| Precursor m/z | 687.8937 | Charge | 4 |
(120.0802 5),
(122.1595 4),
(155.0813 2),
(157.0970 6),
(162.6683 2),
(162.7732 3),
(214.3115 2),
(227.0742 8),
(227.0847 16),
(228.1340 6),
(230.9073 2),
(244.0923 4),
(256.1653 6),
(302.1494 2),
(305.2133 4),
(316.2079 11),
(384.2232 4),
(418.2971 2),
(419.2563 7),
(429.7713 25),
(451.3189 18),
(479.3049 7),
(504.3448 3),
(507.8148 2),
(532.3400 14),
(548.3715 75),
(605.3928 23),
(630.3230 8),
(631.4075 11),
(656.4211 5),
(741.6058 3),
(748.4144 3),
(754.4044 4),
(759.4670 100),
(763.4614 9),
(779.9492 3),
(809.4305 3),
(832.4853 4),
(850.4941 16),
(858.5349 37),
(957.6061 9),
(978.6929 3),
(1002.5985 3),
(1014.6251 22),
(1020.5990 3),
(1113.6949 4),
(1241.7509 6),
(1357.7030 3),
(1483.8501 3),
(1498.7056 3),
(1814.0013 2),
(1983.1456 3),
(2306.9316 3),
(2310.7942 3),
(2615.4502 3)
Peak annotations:
y1 451.3189
y2 548.3715
y3 605.3928
y5 763.4614
y6 850.4941
y8 1020.5990
y13 2+ 754.4044
b1 419.2563
b2 532.3400
b3 631.4075
b5 759.4670
b6 858.5349
b7 957.6061
b8 1014.6251
b9 1113.6949
b10 1241.7509
y6-H2O 832.4853
y14-H2O 2+ 809.4305
a2 504.3448
int. GP 155.0813
int. VG 157.0970
int. VQ 228.1340
int. GGE 244.0923
int. VVG 256.1653
int. PFG 302.1494
int. VGVQ 384.2232
immonium F 120.0802
cleaved tag 305.2133
Candidate: [TMTpro]-NIVGAVVGVQPFGGEGLSGTGPK[TMTpro] [0.99]
Modifications: a TMTpro tag on the N-terminus and a TMTpro tag on K23
Elemental formula: C111[13C]14H204N28[15N]4O36
Share of listed intensity explained: 76%
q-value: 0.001
Measured neutral mass: 2747.546 Da
Stretches of unproven order: G4-A5, P11-E15, G16-L17, G19-T20

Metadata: Proteins were proteolysed with trypsin. Instrument = Orbitrap Exploris 480. Fragments with a clear isotope pattern were recalculated as singly charged ions.